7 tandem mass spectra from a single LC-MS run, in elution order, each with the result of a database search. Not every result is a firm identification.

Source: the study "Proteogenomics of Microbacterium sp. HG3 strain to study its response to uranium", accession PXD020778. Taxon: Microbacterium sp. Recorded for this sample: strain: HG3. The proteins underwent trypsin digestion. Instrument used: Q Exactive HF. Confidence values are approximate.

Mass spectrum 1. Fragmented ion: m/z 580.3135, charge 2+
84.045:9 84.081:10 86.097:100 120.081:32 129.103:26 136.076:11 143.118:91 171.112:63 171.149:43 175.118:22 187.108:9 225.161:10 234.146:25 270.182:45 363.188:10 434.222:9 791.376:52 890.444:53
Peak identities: y(2) = 234.146, y(3) = 363.188, y(4) = 434.222, y(7) = 791.376, y(8) = 890.444, b(2) = 171.112, b(3) = 270.182, y(1)-18 = 129.103, a(2) = 143.118, immonium E-18 = 84.045, immonium K-17 = 84.081, immonium L/I = 86.097
Peptide: GLVVDELAESK (99%)
Mods: none | Elemental formula: C50H86N12O19 | Precursor mass error: -0.7 ppm | Intensity explained: 80%

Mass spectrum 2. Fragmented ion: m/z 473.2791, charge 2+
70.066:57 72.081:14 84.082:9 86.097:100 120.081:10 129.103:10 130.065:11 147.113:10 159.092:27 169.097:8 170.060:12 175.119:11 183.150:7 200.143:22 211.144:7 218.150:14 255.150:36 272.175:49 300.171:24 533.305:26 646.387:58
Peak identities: y(1) = 175.119, y(5) = 533.305, y(6) = 646.387, b(2) = 300.171, a(2) = 272.175, immonium L/I = 86.097, immonium W = 159.092
Peptide: WLLSTIGR (90%)
Mods: none | Elemental formula: C44H72N12O11 | Precursor mass error: -0.7 ppm | Intensity explained: 56%

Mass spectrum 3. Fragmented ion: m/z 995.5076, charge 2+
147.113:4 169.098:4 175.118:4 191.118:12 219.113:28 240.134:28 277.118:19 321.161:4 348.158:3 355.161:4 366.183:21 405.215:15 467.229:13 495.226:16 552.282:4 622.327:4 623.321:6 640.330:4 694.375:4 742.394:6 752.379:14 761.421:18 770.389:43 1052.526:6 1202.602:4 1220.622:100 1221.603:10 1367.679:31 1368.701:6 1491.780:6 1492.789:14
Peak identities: y(1) = 147.113, y(6) = 694.375, y(10) = 1052.526, y(12) = 1220.622, y(13) = 1367.679, b(2) = 219.113, b(3) = 366.183, b(4) = 495.226, b(5) = 623.321, b(6) = 770.389, y(12)-18 = 1202.602, b(6)-18 = 752.379, a(2) = 191.118, a(4) = 467.229, a(6) = 742.394, PA internal = 169.098, PAA internal = 240.134, FE internal = 277.118, AFE internal = 348.158, PAAD internal = 355.161, FEK internal = 405.215, FEKF internal = 552.282
Peptide: FAFEKFPAADATLTTTMK (90%)
Mods: none | Elemental formula: C92H140N20O27S | Precursor mass error: +4.5 ppm | Intensity explained: 85%

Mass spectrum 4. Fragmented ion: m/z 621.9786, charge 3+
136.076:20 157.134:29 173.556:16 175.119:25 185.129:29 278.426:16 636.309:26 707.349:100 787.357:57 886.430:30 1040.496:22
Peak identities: y(1) = 175.119, y(6) = 636.309, y(7) = 707.349, b(7) = 787.357, b(8) = 886.430, b(10)-18 = 1040.496
Peptide: DRTLDDAVATVAAEFGGR (90%)
Mods: none | Elemental formula: C78H126N24O29 | Precursor mass error: +0.9 ppm | Intensity explained: 70%

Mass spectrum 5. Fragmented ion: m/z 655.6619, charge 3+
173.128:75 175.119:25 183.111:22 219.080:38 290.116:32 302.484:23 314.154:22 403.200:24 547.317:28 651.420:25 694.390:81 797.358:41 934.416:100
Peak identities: y(1) = 175.119, y(7) = 797.358, y(8) = 934.416, b(4) = 403.200, b(2)-18 = 183.111, b(3)-18 = 314.154, a(2) = 173.128, SM internal = 219.080, SMA internal = 290.116
Peptide: ISMALLAM(+15.99)AIHSMGFEAR (60%); else something unlisted (40%)

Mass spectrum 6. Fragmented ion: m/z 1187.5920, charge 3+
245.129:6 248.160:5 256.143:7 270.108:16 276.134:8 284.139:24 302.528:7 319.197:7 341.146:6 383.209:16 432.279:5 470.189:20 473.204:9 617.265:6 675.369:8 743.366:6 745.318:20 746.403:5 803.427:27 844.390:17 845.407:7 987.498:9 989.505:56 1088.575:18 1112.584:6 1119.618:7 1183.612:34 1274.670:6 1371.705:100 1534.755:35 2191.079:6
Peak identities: y(2) = 248.160, y(3) = 319.197, y(4) = 432.279, y(7) = 675.369, y(8) = 746.403, y(9) = 803.427, y(10) = 989.505, y(11) = 1088.575, y(12) = 1274.670, y(13) = 1371.705, y(14) = 1534.755, b(7) = 743.366, b(9) = 987.498, b(11) = 1183.612, b(11)-64 = 1119.618, PF internal = 245.129, PW-28 internal = 256.143, PGD internal = 270.108, FQ internal = 276.134, PW internal = 284.139, PGDA internal = 341.146, PWV internal = 383.209, PGDAE internal = 470.189, PDM(+15.99)L internal = 473.204
Peptide: AAKPDM(+15.99)LPFPVPGDAEFQVYPWVWGAGGEIATK (90%)
Mods: oxidation on M6 | Elemental formula: C168H242N38O46S | Precursor mass error: +1.6 ppm | Intensity explained: 87%

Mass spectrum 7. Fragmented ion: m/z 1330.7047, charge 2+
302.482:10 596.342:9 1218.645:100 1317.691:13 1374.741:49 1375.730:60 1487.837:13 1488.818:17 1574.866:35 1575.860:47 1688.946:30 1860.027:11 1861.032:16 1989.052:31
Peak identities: y(12) = 1218.645, y(13) = 1317.691, y(14) = 1374.741, y(15) = 1487.837, y(16) = 1574.866, y(19) = 1860.027, y(16) iso1 = 1575.860, y(19) iso1 = 1861.032
Peptide: GTGAWTVQTALSLGVPVSGIAEATFAR (60%); else something unlisted (40%)